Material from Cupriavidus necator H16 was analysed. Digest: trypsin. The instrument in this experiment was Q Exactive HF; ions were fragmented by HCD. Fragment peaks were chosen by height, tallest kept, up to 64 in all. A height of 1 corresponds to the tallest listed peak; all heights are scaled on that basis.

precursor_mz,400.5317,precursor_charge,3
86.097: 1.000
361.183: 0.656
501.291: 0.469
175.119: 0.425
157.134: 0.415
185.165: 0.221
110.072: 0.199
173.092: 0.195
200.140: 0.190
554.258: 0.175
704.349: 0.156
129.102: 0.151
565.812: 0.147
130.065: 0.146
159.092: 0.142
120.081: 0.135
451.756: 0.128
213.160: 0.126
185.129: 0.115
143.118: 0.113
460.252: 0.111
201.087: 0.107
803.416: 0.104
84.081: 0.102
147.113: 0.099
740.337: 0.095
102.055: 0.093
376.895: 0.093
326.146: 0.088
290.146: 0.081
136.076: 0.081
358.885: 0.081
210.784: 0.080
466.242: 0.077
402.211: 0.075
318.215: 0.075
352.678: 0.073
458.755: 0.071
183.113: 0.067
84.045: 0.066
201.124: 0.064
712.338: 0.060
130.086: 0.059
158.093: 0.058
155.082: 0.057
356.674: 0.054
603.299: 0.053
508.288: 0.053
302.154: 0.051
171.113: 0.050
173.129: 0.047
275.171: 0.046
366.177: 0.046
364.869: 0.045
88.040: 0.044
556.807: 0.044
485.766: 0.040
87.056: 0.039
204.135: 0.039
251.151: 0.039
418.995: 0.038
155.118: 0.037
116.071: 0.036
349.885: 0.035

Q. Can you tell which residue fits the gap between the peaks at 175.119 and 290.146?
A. The gap amounts to 115.027; the matching residue is aspartate (D) at residue mass 115.027.

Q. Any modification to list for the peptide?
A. No, none to report.

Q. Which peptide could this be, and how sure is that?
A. STHIDWVADR 99%

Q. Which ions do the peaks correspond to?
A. y1 175.119, y2 290.146, y3 361.183, y4 460.252, b3 326.146, b5 554.258, b6 740.337, y1-NH3 158.093, a6 712.338, internal-HID 366.177, Imm-L/I 86.097, Imm-D 88.040, Imm-H 110.072, Imm-W 159.092